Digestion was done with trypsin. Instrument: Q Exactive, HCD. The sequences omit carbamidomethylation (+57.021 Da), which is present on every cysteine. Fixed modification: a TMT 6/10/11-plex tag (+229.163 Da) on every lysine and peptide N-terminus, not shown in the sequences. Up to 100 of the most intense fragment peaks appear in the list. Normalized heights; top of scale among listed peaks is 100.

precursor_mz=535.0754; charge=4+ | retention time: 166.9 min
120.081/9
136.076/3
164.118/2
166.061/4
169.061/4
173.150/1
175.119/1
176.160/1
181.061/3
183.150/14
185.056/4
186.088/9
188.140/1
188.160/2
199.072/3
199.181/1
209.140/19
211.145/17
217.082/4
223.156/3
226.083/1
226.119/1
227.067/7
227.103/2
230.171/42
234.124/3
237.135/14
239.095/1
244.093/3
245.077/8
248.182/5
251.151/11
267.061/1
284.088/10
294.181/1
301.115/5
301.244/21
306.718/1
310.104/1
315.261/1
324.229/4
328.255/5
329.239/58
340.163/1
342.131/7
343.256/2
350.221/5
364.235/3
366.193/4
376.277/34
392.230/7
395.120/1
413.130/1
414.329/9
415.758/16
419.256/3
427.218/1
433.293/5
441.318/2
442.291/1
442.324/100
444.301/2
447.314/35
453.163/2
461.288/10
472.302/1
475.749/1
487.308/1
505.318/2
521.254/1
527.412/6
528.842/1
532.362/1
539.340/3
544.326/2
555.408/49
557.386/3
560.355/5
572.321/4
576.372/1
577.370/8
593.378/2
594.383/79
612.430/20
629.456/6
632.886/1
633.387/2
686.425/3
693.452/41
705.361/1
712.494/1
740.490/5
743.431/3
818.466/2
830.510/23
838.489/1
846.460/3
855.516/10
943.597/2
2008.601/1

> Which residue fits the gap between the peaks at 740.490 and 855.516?
Between the peaks lies a gap of 115.026, matching aspartate (D), for which the residue mass is 115.027.

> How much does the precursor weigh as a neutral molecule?
A neutral mass of 2136.272 Da follows from (m/z − 1.00728) × 4.

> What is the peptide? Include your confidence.
VLLGQDEPLIHVFAK - firm

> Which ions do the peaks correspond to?
120.081 immonium F, 183.150 internal-PL-CO, 186.088 internal-GQ, 209.140 internal-HV-CO, 211.145 internal-PL, 217.082 internal-DE-CO, 223.156 internal-IH-CO, 227.067 internal-DE-H2O, 227.103 internal-EP, 230.171 intact tag, 237.135 internal-HV, 244.093 internal-QD, 245.077 internal-DE, 251.151 internal-IH, 301.115 internal-GQD, 301.244 a1, 324.229 internal-PLI, 329.239 b1, 342.131 internal-DEP, 350.221 internal-IHV, 364.235 internal-LIH, 376.277 y1, 414.329 a2, 415.758 y5 2+, 442.324 b2, 447.314 y2, 461.288 internal-PLIH, 472.302 y6 2+, 527.412 a3, 528.842 y7 2+, 555.408 b3, 560.355 internal-PLIHV, 576.372 y3-H2O, 577.370 y8 2+, 594.383 y3, 612.430 b4, 632.886 y9-H2O 2+, 633.387 y9-H2O 2+ iso1, 693.452 y4, 712.494 a5, 740.490 b5, 830.510 y5, 838.489 b6-NH3, 855.516 b6, 943.597 y6